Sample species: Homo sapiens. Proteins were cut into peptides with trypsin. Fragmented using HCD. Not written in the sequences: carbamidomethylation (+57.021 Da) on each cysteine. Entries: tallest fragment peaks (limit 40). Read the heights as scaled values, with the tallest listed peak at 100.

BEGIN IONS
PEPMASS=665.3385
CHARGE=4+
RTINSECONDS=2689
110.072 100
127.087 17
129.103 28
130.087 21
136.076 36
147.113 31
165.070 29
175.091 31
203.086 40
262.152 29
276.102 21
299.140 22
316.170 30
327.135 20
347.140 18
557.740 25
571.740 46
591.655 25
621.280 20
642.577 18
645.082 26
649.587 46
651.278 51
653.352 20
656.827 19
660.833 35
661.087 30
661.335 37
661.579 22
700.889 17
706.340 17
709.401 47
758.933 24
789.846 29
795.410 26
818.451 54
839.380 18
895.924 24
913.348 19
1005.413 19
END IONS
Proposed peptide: M[Oxidation]QASHGETFHVLYLTTDRGTIHK (probable, 90%)
Mods: oxidation on M1
Formula: C116H180N34O36S
Monoisotopic mass: 2657.3020 Da
Mass error: +8.6 ppm
Bonds covered: 6 of 22
From protein: Semaphorin-7A (SEMA7A, O75326)
Location: 416-438
Taxon: Homo sapiens
Residues whose order the peaks leave open: M1-Q2, S4-F9, L12-H22
Peak annotations:
  110.072 immonium H
  129.103 y1-H2O
  130.087 y1-NH3
  136.076 immonium Y
  147.113 y1
  276.102 b2
  347.140 b3
  571.740 b10²⁺
  621.280 b11²⁺
  660.833 precursor-H2O⁴⁺
  661.087 precursor-H2O⁴⁺ iso1
  661.335 precursor-H2O⁴⁺ iso2
  700.889 y12-NH3²⁺
  709.401 y12²⁺
  758.933 y13²⁺
  818.451 y14-H2O²⁺
  1005.413 b9